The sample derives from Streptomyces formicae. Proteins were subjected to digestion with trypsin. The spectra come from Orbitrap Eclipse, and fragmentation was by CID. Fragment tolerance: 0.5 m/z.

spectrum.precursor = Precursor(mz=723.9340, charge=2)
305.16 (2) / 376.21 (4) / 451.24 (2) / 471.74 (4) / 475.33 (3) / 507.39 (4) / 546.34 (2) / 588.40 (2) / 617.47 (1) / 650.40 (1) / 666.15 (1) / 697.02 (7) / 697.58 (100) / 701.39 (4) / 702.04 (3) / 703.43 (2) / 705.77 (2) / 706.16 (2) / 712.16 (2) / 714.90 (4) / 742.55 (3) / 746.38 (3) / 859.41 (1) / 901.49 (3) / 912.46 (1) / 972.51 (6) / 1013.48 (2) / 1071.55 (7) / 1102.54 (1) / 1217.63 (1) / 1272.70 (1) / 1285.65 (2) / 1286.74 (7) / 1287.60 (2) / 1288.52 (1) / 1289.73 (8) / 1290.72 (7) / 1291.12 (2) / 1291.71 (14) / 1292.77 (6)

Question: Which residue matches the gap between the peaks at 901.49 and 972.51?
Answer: Between the peaks lies a gap of 71.02, matching alanine (A), for which the residue mass is 71.04.

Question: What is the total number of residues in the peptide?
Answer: The peptide has 12 residues.

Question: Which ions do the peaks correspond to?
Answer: y11 (1071.55); y10 (972.51); y7 (701.39); p-H2O²⁺ (714.90); b1 (376.21); y9 (901.49); b2 (475.33); b5 (746.38); b3 (546.34); b11 (1272.70)

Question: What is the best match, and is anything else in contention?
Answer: (tmtpro)-AVAAELTAALGR
Est. probability: 99%
Alternative assignments: none

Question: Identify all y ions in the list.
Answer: y7, y9, y10 and y11.

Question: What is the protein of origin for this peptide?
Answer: Carrier domain-containing protein (KY5_2298c, A0A291Q723), residues 2543 to 2554.

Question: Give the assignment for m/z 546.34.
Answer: Ion: b3. m/z: 546.34. Corresponds to the first 3 residues (AVA), charge 1+.

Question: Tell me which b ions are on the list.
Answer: b1, b2, b3, b5 and b11.